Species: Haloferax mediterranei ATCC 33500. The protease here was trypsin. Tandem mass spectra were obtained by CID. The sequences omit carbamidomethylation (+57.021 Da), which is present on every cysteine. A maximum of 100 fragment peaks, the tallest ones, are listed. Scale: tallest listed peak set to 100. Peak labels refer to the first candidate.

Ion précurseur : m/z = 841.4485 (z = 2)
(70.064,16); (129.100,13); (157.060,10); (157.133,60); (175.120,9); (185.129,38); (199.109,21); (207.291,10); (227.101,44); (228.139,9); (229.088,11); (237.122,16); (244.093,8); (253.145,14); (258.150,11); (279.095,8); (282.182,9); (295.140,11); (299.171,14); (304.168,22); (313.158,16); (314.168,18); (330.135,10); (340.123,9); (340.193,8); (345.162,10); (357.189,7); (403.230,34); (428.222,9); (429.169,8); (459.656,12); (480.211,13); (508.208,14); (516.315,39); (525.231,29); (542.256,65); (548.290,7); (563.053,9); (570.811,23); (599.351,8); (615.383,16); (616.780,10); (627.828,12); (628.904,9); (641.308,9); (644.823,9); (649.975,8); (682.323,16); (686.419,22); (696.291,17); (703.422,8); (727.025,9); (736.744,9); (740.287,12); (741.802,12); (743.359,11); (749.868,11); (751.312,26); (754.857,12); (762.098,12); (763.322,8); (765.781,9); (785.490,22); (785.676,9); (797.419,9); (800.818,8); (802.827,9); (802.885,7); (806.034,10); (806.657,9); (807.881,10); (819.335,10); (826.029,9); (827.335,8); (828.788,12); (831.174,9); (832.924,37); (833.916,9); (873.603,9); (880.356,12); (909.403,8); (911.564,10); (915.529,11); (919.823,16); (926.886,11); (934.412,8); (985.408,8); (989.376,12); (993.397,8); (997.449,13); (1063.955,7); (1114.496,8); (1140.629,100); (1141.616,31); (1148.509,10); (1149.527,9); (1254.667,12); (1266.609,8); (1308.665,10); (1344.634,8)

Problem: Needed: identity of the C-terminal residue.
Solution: Arginine [R].

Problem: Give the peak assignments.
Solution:
imm(P): 70.06
a2: 157.13
y1: 175.12
b2: 185.13
int PE-CO: 199.11
int PE: 227.10
int EN: 244.09
b3: 314.17
y3: 403.23
y4: 516.32
b5-NH3: 525.23
b5: 542.26
y10(2+): 570.81
y5: 615.38
y6: 686.42
y7: 785.49
y14-NH3(2+): 797.42
parent-NH3(2+): 832.92
y10: 1140.63
y11: 1254.67

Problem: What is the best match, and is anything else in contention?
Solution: AIENNPEEVAVLVER [99%]

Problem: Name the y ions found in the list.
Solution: y1, y3, y4, y5, y6, y7, y10 and y11.